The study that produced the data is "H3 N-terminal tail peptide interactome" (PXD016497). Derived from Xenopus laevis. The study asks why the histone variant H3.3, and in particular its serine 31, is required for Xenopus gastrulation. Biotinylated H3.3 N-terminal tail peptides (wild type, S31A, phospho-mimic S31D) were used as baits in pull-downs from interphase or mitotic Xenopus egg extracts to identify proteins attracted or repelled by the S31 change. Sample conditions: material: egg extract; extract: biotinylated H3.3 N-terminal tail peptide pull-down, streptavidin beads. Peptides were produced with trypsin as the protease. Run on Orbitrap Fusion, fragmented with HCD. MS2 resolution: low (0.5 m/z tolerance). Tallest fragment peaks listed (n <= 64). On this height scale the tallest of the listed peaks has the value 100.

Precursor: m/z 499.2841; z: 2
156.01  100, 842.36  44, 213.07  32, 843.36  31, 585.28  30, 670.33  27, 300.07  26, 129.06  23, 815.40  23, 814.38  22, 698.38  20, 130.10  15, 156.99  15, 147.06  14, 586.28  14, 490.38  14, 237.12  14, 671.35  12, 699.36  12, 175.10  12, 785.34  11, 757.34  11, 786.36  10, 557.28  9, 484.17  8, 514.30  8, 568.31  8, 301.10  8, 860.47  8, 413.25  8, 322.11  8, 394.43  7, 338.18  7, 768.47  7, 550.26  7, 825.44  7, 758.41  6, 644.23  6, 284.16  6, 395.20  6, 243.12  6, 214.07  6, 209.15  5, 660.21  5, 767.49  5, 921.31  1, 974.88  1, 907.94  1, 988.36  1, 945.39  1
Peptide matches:
#1 RMLLAISGH (confidence 0.99)
Precursor mass error: -0.2 ppm | Intensity explained: 60% | Bond coverage: 5 of 8 | Precursor neutral mass: 996.554 Da | Residues the ladder does not order: R1-L4
Explained peaks:
  156.01 y1
  842.36 b8
  213.07 y2
  585.28 b5
  670.33 a6
  300.07 y3
  129.06 a1
  698.38 b6
  586.28 b5 13C
  490.38 parent-H2O++
  699.36 b6 13C
  785.34 b7
  557.28 a5
  484.17 y5
  514.30 b4
  568.31 b5-NH3
  413.25 y4
  768.47 b7-NH3
  825.44 b8-NH3
  767.49 b7-H2O